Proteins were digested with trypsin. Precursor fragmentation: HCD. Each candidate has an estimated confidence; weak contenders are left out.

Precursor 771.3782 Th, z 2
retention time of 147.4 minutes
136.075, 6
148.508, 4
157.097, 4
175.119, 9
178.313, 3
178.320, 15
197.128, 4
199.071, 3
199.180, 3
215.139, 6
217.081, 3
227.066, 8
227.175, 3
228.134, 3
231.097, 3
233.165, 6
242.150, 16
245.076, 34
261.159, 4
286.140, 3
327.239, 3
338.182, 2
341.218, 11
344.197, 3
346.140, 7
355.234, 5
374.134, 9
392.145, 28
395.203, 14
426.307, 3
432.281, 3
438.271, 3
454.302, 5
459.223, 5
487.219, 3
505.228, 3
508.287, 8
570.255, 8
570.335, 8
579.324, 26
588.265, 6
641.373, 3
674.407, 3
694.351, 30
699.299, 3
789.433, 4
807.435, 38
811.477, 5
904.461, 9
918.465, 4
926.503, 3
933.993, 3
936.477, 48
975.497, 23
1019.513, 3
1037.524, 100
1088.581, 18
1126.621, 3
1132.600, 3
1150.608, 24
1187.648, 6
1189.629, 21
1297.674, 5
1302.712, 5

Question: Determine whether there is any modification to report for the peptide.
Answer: Nope.

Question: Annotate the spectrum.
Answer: y1 175.12; y2 338.18; y3 395.20; y4 508.29; y5 579.32; y6 694.35; y7 807.44; y8 936.48; y9 1037.52; y10 1150.61; y11 1297.67; b2 245.08; b3 392.15; b4 505.23; y8-18 918.47; y9-18 1019.51; y10-18 1132.60; b2-18 227.07; b3-18 374.13; b4-18 487.22; b5-18 588.27; a2 217.08; LT-18 internal 197.13; LT internal 215.14; TE internal 231.10; FL-28 internal 233.17; FL internal 261.16; imm. Y 136.08

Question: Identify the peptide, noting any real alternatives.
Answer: EDFLTELDALGYR
Reliability: 99%
Likely also present: GAIIVLADDIEATLK (2+), giving b3 242.15; b4 355.23; y4 432.28; b5 454.30; y6 674.41; y7 789.43; y8 904.46; y9 975.50; y10 1088.58; y11 1187.65